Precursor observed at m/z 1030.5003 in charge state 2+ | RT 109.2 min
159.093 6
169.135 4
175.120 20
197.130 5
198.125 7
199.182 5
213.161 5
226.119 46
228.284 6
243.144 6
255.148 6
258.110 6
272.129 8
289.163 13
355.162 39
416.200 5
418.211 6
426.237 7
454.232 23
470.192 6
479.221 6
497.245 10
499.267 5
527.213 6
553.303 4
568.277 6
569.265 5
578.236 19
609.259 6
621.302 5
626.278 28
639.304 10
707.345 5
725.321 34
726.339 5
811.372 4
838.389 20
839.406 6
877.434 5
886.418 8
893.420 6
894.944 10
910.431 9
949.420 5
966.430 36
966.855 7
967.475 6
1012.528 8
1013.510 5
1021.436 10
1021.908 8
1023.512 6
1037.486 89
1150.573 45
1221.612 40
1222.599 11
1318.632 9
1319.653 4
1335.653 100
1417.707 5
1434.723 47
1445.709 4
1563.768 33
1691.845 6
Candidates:
1. VGDPQEVNAIAQLFC[Carbamidomethyl]ENR: 99%
PTMs: carbamidomethylation on C15; Elemental formula: C87H138N26O30S; Matched intensity: 75%; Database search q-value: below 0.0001; Species: Bombyx mori; Residues the ladder does not order: V1-D3, A11-Q12, L13-F14
Annotated peaks: 1335.65 -> y11 | 1037.49 -> y8 | 1434.72 -> y12 | 226.12 -> int(PQ) | 1150.57 -> y9 | 1221.61 -> y10 | 355.16 -> int(PQE) | 1563.77 -> y13 | 626.28 -> b6 | 454.23 -> int(PQEV) | 175.12 -> y1 | 838.39 -> y6 | 578.24 -> y4 | 289.16 -> y2 | 1222.60 -> b12 | 894.94 -> y15++ | 497.25 -> b5 | 910.43 -> b9 | 1318.63 -> y11-NH3 | 272.13 -> b3 | 886.42 -> y15-NH3++ | 198.13 -> int(PQ-CO) | 609.26 -> b6-NH3 | 839.41 -> b8 | 470.19 -> int(DPQE) | 568.28 -> int(PQEVN) | 418.21 -> y3 | 1691.85 -> y14 | 1023.51 -> b10 | 479.22 -> b5-H2O | 258.11 -> int(QE) | 949.42 -> y7-NH3 | 1417.71 -> y12-NH3 | 707.35 -> b7-H2O

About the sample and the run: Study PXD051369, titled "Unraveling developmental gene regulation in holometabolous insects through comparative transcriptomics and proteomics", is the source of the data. Source species: Bombyx mori. Sample conditions: material: whole animal; time: pupa, day 3 post-pupation; stage: pupa. The peptides come from proteins digested with trypsin. Instrument: Orbitrap Exploris 480; fragmentation: HCD.